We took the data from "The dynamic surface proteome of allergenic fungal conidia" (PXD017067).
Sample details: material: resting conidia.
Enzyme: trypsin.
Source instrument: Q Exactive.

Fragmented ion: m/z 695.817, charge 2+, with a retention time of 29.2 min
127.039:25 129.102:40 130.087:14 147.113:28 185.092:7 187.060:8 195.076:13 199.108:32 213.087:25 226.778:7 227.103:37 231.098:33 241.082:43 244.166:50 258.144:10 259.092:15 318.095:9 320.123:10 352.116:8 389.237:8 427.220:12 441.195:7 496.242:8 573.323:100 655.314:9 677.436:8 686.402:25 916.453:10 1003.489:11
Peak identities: 147.113 y1 +K; 389.237 y3 +LE; 573.323 y5 +PS; 686.402 y6 +L; 916.453 y8 +DD; 1003.489 y9 +S; 259.092 b2 +EE; 129.102 y1-H2O; 130.087 y1-NH3; 258.144 y2-H2O; 241.082 b2-H2O; 231.098 a2; 185.092 internal-PS; 441.195 internal-DDLP
Best candidate: EEESDDLPSLEK [0.99]
Theoretical neutral mass: 1389.6147 Da
Cleavages seen: 7 of 11
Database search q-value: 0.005
Protein match: HHE domain protein (AFUA_8G01530, Q4WB97)
Measured neutral mass: 1389.619 Da